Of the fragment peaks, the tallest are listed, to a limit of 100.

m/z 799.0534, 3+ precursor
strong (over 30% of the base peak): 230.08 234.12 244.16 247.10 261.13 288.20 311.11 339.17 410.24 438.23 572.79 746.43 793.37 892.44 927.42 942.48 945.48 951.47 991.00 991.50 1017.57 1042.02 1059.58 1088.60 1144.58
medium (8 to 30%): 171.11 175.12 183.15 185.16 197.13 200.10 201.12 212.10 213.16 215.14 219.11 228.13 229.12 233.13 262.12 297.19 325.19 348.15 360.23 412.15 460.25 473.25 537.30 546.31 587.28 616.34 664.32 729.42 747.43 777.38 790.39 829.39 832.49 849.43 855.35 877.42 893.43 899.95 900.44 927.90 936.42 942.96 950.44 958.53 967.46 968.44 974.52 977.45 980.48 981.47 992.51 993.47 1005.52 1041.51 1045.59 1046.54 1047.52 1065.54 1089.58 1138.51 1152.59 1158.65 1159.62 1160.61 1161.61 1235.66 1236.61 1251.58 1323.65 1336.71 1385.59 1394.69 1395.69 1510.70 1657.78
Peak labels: y1 (175.12), y4^2+ (261.13), y10^2+ (572.79), p-17^3+ (793.37), y7 (877.42), y9 (1047.52), b9 (1138.51), y10 (1144.58), b10 (1251.58)
Candidate peptides:
1) KNEM(+15.99)MNNFLLPGLQDLC(+57.02)VSR (low, 50%)
2) KNEMM(+15.99)NNFLLPGLQDLC(+57.02)VSR (low, 40%)
Positional isomers that this scan does not fully resolve.
Measured neutral mass: 2394.138 Da

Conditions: The enzyme used for digestion was trypsin.